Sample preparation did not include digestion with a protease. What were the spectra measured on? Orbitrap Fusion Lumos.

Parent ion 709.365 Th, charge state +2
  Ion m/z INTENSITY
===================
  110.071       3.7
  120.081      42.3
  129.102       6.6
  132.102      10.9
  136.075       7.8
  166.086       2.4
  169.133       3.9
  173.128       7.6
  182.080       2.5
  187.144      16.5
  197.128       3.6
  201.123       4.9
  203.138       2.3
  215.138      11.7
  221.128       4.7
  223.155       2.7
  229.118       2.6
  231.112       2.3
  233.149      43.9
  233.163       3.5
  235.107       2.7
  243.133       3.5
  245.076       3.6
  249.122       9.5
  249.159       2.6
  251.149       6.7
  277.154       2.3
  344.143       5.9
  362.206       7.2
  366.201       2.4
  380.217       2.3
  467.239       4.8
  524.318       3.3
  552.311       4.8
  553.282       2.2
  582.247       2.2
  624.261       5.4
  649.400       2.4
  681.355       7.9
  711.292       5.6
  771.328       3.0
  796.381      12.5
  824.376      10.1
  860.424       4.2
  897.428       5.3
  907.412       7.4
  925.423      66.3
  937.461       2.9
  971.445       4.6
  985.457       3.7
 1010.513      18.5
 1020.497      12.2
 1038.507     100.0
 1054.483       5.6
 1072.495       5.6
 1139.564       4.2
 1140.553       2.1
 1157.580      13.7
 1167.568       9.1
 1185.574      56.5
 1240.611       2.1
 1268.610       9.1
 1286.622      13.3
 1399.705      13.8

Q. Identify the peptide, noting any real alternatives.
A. TLSLHEDELFTL 0.99

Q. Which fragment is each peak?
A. 132.102 -> y1+ | 233.149 -> y2+ | 380.217 -> y3+ | 215.138 -> b2+ | 552.311 -> b5+ | 681.355 -> b6+ | 796.381 -> b7+ | 925.423 -> b8+ | 1038.507 -> b9+ | 1185.574 -> b10+ | 1286.622 -> b11+ | 362.206 -> y3-H2O+ | 985.457 -> y8-H2O+ | 197.128 -> b2-H2O+ | 907.412 -> b8-H2O+ | 1020.497 -> b9-H2O+ | 1167.568 -> b10-H2O+ | 1268.610 -> b11-H2O+ | 187.144 -> a2+ | 524.318 -> a5+ | 897.428 -> a8+ | 1010.513 -> a9+ | 1157.580 -> a10+ | 173.128 -> int. LS-CO | 201.123 -> int. LS | 221.128 -> int. FT-CO | 223.155 -> int. LH-CO | 231.112 -> int. FT-H2O | 243.133 -> int. EL | 245.076 -> int. ED | 249.122 -> int. FT | 251.149 -> int. LH | 110.071 -> Imm-H | 120.081 -> Imm-F